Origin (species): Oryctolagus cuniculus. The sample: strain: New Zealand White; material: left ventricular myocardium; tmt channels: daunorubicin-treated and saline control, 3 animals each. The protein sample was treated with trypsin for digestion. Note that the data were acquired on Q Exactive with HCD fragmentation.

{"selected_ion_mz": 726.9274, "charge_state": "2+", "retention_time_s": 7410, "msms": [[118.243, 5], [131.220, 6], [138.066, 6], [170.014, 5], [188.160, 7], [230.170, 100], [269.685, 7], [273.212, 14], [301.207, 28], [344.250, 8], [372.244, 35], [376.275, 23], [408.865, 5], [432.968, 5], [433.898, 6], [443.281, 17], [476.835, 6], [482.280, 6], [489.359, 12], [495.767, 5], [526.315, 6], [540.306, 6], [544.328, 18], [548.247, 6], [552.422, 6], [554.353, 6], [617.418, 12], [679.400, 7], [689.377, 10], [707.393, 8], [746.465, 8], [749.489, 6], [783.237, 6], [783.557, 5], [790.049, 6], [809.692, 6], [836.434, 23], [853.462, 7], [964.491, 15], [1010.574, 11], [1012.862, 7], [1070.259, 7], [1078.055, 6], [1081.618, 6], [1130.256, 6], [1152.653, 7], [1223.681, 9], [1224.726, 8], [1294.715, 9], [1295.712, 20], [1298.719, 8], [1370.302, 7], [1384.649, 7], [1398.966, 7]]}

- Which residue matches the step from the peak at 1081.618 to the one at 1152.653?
  The observed gap, 71.035, agrees with the residue mass of alanine (A), 71.037.

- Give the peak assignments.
  - tag ion, 230.170
- a1, 273.212
- b1, 301.207
- a2, 344.250
- b2, 372.244
- y1, 376.275
- b3, 443.281
- y2, 489.359
- b4-H2O, 526.315
- b4, 544.328
- y3, 617.418
- a5, 679.400
- b5-H2O, 689.377
- b5, 707.393
- y4, 746.465
- b6, 836.434
- b7, 964.491
- y6, 1010.574
- y7, 1081.618
- y8, 1152.653

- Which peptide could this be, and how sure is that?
  (tmt)-AAATYEQIK(tmt), probability 99%

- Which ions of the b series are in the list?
  b1, b2, b3, b4, b5, b6 and b7.

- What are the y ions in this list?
  y1, y2, y3, y4, y6, y7 and y8.

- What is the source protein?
  Dehydrogenase/reductase SDR family member 11 (DHRS11, A0A2Z6DUF7), residues 217 to 225.